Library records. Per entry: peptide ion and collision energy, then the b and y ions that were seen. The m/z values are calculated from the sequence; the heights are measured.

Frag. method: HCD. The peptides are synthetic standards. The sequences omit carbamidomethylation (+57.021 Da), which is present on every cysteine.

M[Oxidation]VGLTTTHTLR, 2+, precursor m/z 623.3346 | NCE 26
175.119 (0.08) y1
247.111 (0.43) b2
304.133 (0.23) b3
417.217 (0.10) b4
500.283 (0.22) y9(2+)
518.264 (0.05) b5
526.310 (0.09) y4
619.312 (0.05) b6
627.357 (0.10) y5
728.405 (0.26) y6
829.453 (0.65) y7
942.537 (0.16) y8
999.558 (1.00) y9
1098.627 (0.05) y10

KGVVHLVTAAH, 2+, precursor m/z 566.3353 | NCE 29
156.077 (1.00) y1
186.124 (0.01) b2
227.114 (0.20) y2
285.192 (0.10) b3
298.151 (0.06) y3
317.705 (0.01) b6(2+)
367.240 (0.02) b7(2+)
374.709 (0.07) y7(2+)
384.261 (0.17) b4
399.199 (0.15) y4
417.763 (0.02) b8(2+)
424.243 (0.04) y8(2+)
453.282 (0.05) b9(2+)
473.777 (0.05) y9(2+)
488.801 (0.06) b10(2+)
498.267 (0.13) y5
502.288 (0.24) y10(2+)
521.319 (0.13) b5
611.351 (0.14) y6
634.404 (0.11) b6
733.472 (0.12) b7
748.410 (0.25) y7
834.520 (0.05) b8
847.478 (0.10) y8
905.557 (0.13) b9
946.547 (0.01) y9
976.594 (0.58) b10
1003.568 (0.06) y10

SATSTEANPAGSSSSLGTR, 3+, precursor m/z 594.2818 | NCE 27
159.076 (0.24) b2
260.124 (0.11) b3
333.188 (0.16) y3
510.259 (0.32) y11(2+)
533.304 (0.14) y5
620.336 (0.31) y6
707.368 (0.19) y7
762.326 (0.29) b8
794.400 (0.13) y8
851.422 (1.00) y9
922.459 (0.09) y10
1019.512 (0.38) y11

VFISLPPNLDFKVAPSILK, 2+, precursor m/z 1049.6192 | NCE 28
147.113 (0.02) y1
247.144 (0.16) b2
260.197 (0.02) y2
360.228 (0.06) b3
373.281 (0.01) y3
447.260 (0.16) b4
557.366 (0.06) y5
560.344 (0.05) b5
628.403 (0.04) y6
657.397 (0.01) b6
721.424 (0.02) y13(2+)
727.471 (0.02) y7
769.951 (1.00) y14(2+)
826.493 (0.04) y15(2+)
855.566 (0.02) y8
870.009 (0.04) y16(2+)
926.551 (0.04) y17(2+)
1000.085 (0.01) y18(2+)
1002.635 (0.05) y9
1117.662 (0.01) y10
1230.746 (0.01) y11
1344.789 (0.02) y12
1371.767 (0.01) b12
1441.841 (0.09) y13
1470.836 (0.01) b13
1538.894 (0.81) y14
1541.873 (0.02) b14
1651.978 (0.01) y15
1739.010 (0.04) y16

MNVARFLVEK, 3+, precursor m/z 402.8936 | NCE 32
147.113 (1.00) y1
246.091 (0.33) b2
276.155 (0.48) y2
345.159 (0.02) b3
360.187 (0.02) b6(2+)
375.224 (0.27) y3
396.242 (0.03) y6(2+)
431.761 (0.42) y7(2+)
481.295 (0.53) y8(2+)
488.308 (0.20) y4
538.317 (0.53) y9(2+)
572.297 (0.03) b5
635.376 (0.06) y5
719.366 (0.02) b6
791.477 (0.06) y6
832.450 (0.04) b7
862.515 (0.32) y7
931.518 (0.05) b8
961.583 (0.03) y8

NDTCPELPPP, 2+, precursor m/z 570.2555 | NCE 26
116.071 (0.08) y1
213.123 (0.34) y2
230.077 (0.09) b2
310.176 (1.00) y3
423.260 (0.07) y4
491.155 (0.11) b4
649.356 (0.07) y6
717.251 (0.07) b6
830.335 (0.29) b7
927.388 (0.08) b8

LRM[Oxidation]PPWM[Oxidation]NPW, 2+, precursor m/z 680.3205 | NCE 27
205.097 (0.15) y1
270.192 (0.08) b2
302.150 (1.00) y2
416.193 (0.14) y3
417.228 (0.12) b3
472.728 (0.06) b7(2+)
529.749 (0.21) b8(2+)
578.276 (0.12) b9(2+)
797.413 (0.11) b6
943.413 (0.12) y7
944.448 (0.27) b7
1058.491 (0.58) b8